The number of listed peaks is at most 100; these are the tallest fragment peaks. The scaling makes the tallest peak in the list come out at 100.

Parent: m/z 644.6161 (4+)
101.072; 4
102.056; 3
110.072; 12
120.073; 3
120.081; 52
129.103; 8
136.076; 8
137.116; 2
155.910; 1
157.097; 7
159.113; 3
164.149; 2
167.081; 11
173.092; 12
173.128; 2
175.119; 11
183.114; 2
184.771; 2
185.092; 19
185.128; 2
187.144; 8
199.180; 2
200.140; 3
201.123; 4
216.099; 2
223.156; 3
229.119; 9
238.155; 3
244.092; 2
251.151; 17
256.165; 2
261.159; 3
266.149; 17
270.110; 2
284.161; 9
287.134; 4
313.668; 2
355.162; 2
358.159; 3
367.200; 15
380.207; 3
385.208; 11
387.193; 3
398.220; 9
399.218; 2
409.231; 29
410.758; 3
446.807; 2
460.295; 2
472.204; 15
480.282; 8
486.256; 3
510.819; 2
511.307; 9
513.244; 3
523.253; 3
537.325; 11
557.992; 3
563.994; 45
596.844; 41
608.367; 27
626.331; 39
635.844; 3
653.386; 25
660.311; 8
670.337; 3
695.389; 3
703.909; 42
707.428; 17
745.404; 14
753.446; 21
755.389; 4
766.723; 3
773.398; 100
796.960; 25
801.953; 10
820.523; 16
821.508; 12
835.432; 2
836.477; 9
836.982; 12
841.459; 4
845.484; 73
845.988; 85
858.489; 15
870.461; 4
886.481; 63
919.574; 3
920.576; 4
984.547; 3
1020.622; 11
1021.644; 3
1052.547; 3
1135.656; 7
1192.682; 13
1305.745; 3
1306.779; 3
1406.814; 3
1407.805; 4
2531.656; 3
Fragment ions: y1 +R (175.119), y3 +PH (409.231), y4 +K (537.325), y5 +A (608.367), y6 +V (707.428), y7 +L (820.523), y7^2 (410.758), y8 +V (919.574), y8^2 (460.295), y9 +T (1020.622), y9^2 (510.819), y10 +D (1135.656), y11 +G (1192.682), y11^2 (596.844), y12^2 +L (653.386), y13 +T (1406.814), y13^2 (703.909), y14^2 +V (753.446), y15^2 +S (796.960), y16^2 +P (845.484), y16^3 (563.994), b2 +HL (251.151), b3 +F (398.220), b4 +I (511.307), b5 +D (626.331), b5^2 (313.668), b6 +F (773.398), b7 +L (886.481), b11^2 (635.844), b18^2 (984.547), y13-NH3^2 (695.389), y16-H2O^2 (836.477), y16-NH3^2 (836.982), b3-H2O (380.207), b6-H2O (755.389), b9-H2O (1052.547), a2 (223.156), a6 (745.404), a7 (858.489), int(PS-CO) (157.097), int(PS-H2O) (167.081), int(VT-CO) (173.128), int(VT-H2O) (183.114), int(PS) (185.092), int(AK) (200.140), int(VT) (201.123), int(ID) (229.119), int(LF) (261.159), int(PSV-H2O) (266.149), int(PSV) (284.161), int(PSVT) (385.208), int(FIDF) (523.253), Imm-H (110.072), Imm-F (120.081), y16^2 13C (845.988), y13 13C (1407.805)
ID: HLFIDFLPSVTLGDTVLVAKPHR
Estimated confidence: 99%
Modifications: none
Elemental formula: C121H191N31O31
Error: +1.2 ppm
Backbone bonds with an ion: 20 of 22
Order taken from the database: H1-L2, P21-H22

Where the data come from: The analysed material came from Homo sapiens. Experimental condition: strain: Jurkat; extract: K-GG peptide immunoprecipitation; method: SILAC triple labelling (light/medium/heavy), basic reversed-phase fractionation; fraction: basic reversed-phase fraction 4. Enzymatic digestion was performed using trypsin. Fragment ions were generated by HCD.